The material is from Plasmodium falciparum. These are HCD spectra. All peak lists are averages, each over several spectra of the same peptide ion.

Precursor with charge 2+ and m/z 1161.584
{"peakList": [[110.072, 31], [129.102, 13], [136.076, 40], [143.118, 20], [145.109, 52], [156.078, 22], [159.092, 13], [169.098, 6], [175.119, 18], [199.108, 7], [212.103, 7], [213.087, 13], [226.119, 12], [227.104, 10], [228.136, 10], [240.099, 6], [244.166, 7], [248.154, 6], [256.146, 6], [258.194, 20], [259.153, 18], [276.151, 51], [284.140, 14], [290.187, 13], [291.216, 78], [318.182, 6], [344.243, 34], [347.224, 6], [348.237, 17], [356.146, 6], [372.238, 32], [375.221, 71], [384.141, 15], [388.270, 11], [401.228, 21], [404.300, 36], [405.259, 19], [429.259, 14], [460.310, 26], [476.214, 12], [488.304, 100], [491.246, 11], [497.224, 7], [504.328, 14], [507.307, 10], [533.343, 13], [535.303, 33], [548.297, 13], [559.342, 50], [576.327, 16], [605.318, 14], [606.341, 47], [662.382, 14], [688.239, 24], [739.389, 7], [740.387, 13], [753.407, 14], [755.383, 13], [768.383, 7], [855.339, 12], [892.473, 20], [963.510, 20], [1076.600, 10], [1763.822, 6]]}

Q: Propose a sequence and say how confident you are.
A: [iTRAQ4plex]-MVLAPWC[Carbamidomethyl]EDIATEEEIK[iTRAQ4plex] (confidence 0.99)

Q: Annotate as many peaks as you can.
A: b3 488.30, y1 291.22, b2 375.22, cleaved tag 145.11, b1 276.15, b4 559.34, y2 404.30, a3 460.31, int(PWC[Carbamidomethyl]ED) 688.24, y6 892.47, y7 963.51, y4 662.38, y3 533.34, imm(W) 159.09, y8 1076.60, y13 1763.82, a1 248.15, a2 347.22